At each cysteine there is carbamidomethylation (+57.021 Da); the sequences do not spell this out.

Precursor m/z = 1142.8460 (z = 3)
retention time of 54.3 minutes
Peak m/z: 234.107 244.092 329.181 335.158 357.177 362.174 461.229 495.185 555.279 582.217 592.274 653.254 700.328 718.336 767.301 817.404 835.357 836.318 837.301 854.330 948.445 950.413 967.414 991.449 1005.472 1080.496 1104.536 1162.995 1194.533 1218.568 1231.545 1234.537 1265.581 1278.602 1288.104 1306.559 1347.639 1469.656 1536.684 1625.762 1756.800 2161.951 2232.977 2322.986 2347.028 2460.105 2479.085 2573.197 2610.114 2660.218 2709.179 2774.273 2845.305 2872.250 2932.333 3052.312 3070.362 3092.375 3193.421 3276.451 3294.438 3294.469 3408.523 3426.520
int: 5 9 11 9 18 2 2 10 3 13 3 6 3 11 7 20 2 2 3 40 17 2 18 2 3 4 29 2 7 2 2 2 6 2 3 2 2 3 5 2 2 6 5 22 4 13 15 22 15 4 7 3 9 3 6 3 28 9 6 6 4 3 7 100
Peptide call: GADIPTYVMGVNEQDYGHDVANIISNASCTTN [99%]
Modifications: only the fixed ones | Elemental formula: C143H220N40O54S2 | Calculated mass: 3425.5140 Da | Precursor mass error: +0.6 ppm | Intensity explained: 93% | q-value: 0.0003 | Measured neutral mass: 3425.516 Da | Cleavage: one end was not made by the enzyme | Order not fixed by the main ion series: G1-D3, P5-T6, Q14-V20
Fragment annotation: [(234.107, "y2"), (244.092, "b3"), (329.181, "a4"), (335.158, "y3"), (357.177, "b4"), (362.174, "internal PTY"), (495.185, "y4"), (555.279, "b6"), (582.217, "y5"), (653.254, "y6"), (700.328, "b7-H2O"), (718.336, "b7"), (767.301, "y7"), (817.404, "b8"), (836.318, "y8-H2O"), (837.301, "y8-NH3"), (854.330, "y8"), (948.445, "b9"), (967.414, "y9"), (1005.472, "b10"), (1080.496, "y10"), (1104.536, "b11"), (1194.533, "y11"), (1218.568, "b12"), (1231.545, "y23-NH3^2"), (1265.581, "y12"), (1278.602, "b24-NH3^2"), (1347.639, "b13"), (2161.951, "b20"), (2232.977, "b21"), (2322.986, "y21"), (2347.028, "b22"), (2460.105, "b23"), (2479.085, "y23"), (2573.197, "b24"), (2610.114, "y24"), (2660.218, "b25"), (2709.179, "y25"), (2774.273, "b26"), (2845.305, "b27"), (2872.250, "y26"), (2932.333, "b28"), (3052.312, "y28-H2O"), (3070.362, "y28"), (3092.375, "b29"), (3193.421, "b30"), (3276.451, "b31-H2O"), (3294.469, "b31"), (3426.520, "prec")]

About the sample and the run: The sample is from Arabidopsis thaliana. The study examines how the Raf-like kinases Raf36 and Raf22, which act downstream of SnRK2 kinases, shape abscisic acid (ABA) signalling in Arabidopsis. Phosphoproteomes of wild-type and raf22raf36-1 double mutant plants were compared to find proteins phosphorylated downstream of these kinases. Phosphopeptide-enriched protein digests from Arabidopsis plants analysed by LC-MS/MS on a TripleTOF 5600. Protease used: trypsin. Data acquired on TripleTOF 5600.